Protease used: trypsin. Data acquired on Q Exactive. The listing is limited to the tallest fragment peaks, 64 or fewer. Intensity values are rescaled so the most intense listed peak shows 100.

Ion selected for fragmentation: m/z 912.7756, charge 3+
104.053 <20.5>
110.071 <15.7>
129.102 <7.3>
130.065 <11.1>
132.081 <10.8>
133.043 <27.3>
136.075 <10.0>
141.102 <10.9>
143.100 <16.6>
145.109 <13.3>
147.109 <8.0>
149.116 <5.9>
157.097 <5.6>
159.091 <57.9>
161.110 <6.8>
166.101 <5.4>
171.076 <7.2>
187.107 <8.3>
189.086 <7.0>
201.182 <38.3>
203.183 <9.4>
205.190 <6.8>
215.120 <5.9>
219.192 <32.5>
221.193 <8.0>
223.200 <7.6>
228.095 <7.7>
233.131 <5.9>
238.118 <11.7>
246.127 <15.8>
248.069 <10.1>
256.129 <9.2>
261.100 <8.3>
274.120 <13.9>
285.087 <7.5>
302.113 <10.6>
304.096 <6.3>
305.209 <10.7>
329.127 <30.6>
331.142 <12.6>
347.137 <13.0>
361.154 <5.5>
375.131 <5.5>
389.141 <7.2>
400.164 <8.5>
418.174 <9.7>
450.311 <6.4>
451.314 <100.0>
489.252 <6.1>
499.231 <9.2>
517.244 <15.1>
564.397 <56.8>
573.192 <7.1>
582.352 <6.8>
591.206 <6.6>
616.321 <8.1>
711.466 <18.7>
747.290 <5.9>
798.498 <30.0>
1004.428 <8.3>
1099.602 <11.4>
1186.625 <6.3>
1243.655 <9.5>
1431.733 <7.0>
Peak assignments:
451.314,y1 +K[+304.2054]
564.397,y2 +L
711.466,y3 +F
798.498,y4 +S
1099.602,y6 +WD
1186.625,y7 +S
1243.655,y8 +G
187.107,b2 +VS
347.137,b3 +C[+57.0215]
517.244,b5 +LG
1004.428,b10
329.127,b3-H2O
499.231,b5-H2O
129.102,GV-CO internal
157.097,GV internal
246.127,C[+57.0215]L-CO internal
248.069,SC[+57.0215] internal
274.120,C[+57.0215]L internal
302.113,WD internal
331.142,C[+57.0215]LG internal
361.154,SC[+57.0215]L internal
389.141,SWD internal
418.174,SC[+57.0215]LG internal
104.053,Imm-M
133.043,Imm-C(cam)
159.091,Imm-W
305.209,intact tag
Peptide matches:
1. VSC[+57.0215]LGVTDDGM[+15.9949]AVATGSWDSFLK[+304.2054] (high)
Modifications: carbamidomethylation on C3, oxidation on M11 and an iTRAQ 8-plex tag on K23; Formula: C111[13C]7H186N29[15N]O40S2; Calculated mass: 2735.3089 Da; Precursor mass error: -1.4 ppm; Intensity explained: 60%; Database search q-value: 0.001; Neutral mass: 2735.305 Da